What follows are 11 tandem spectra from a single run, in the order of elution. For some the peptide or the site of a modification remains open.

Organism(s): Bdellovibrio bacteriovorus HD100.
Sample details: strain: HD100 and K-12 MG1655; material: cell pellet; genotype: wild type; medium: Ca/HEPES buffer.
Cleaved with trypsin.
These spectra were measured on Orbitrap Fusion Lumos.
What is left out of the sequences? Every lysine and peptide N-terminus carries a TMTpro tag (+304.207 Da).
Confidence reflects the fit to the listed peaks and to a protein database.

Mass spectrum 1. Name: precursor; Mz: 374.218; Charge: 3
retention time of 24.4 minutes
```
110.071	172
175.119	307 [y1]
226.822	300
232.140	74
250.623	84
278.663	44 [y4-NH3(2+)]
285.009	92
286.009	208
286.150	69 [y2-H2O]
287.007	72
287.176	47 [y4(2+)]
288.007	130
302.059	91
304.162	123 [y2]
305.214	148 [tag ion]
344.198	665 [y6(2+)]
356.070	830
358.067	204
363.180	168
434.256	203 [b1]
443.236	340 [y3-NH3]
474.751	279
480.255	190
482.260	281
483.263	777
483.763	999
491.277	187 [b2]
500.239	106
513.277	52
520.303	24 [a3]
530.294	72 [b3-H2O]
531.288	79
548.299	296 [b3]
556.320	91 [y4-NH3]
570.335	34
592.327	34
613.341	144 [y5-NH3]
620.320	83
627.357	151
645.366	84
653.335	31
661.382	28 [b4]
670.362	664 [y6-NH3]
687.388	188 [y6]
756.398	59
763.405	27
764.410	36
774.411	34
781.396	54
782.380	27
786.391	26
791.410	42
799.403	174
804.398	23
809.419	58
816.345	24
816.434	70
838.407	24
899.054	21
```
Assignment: EGGIRER [0.95]
Calculated mass: 1119.6321 Da
Bonds covered: 6 of 6

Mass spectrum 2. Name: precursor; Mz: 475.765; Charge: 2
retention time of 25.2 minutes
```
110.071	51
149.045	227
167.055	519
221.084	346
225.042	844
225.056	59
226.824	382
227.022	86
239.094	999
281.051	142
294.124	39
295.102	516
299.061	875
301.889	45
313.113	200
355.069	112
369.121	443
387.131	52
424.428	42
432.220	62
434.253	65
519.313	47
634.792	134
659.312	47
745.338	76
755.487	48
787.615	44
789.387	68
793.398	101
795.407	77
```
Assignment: none found

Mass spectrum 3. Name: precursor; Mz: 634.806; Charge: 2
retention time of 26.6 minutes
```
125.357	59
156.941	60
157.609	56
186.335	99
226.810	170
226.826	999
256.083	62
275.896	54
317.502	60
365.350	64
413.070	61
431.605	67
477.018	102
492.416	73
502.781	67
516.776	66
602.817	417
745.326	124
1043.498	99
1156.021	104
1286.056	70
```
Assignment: none found

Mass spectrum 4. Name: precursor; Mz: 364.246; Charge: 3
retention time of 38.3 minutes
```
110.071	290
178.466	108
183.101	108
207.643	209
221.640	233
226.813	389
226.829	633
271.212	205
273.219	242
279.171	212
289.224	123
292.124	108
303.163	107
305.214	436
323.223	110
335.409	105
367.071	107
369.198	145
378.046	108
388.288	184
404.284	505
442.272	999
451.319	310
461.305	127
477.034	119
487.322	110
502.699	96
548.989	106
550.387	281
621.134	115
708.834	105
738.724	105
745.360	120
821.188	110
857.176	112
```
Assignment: unassigned

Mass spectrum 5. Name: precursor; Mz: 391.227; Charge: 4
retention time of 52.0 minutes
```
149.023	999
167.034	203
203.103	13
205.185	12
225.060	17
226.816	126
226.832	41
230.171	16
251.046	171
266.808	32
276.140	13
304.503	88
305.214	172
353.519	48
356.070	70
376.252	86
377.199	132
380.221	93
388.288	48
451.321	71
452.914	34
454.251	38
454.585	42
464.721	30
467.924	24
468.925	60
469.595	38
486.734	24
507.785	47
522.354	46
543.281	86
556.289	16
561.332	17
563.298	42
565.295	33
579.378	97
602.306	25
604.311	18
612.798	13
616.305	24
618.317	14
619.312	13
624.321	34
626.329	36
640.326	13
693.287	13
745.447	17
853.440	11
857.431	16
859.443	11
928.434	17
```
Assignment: unidentified

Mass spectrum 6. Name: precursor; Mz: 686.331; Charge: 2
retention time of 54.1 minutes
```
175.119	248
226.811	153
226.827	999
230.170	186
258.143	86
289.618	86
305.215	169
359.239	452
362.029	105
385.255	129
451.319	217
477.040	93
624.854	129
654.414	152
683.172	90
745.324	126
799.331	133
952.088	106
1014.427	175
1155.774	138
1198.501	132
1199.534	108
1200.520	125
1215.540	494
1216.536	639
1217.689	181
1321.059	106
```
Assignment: unassigned

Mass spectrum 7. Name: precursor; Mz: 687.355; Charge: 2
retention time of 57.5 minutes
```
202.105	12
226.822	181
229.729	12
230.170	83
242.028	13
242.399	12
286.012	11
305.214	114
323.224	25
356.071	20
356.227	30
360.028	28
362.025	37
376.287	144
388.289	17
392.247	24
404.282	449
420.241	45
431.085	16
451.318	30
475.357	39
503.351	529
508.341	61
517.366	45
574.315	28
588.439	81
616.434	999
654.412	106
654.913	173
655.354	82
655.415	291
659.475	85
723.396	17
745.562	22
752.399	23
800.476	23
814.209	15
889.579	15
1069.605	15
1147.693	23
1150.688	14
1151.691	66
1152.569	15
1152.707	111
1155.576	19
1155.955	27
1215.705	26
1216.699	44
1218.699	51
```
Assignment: no peptide assigned

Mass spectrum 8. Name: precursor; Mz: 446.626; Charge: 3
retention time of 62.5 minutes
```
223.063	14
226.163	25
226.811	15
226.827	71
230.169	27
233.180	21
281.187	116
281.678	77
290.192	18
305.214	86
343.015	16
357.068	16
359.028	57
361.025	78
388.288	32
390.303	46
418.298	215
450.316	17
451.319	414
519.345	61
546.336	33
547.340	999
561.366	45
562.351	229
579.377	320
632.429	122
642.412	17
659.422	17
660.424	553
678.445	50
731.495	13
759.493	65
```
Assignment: unassigned

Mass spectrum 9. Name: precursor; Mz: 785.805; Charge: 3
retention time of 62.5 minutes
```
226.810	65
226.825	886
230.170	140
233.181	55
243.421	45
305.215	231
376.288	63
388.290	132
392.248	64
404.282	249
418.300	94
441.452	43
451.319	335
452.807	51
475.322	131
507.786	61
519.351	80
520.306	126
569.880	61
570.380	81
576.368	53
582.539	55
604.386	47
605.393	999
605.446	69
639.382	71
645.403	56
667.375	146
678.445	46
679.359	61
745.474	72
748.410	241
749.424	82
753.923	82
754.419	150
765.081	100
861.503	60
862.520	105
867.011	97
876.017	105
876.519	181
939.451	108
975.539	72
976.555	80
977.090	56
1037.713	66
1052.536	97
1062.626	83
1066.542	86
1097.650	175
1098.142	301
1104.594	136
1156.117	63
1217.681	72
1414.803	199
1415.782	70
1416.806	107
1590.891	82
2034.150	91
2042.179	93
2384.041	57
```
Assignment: no peptide assigned

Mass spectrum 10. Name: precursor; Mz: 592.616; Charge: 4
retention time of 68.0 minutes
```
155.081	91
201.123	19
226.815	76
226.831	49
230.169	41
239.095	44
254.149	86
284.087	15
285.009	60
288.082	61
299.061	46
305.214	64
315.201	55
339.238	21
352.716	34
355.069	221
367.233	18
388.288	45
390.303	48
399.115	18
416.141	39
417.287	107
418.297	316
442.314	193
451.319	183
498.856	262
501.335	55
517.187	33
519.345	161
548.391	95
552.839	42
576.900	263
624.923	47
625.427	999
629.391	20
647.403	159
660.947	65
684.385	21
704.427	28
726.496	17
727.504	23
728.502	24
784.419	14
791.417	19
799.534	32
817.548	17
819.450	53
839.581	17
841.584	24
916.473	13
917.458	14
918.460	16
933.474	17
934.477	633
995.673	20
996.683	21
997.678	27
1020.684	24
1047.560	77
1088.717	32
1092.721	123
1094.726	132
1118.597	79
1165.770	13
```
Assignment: unassigned

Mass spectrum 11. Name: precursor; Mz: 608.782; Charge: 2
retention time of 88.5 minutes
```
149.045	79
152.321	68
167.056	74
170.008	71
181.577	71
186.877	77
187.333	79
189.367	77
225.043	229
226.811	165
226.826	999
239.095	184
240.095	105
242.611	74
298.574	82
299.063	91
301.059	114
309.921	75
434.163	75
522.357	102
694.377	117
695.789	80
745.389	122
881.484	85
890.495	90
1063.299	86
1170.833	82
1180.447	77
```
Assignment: unidentified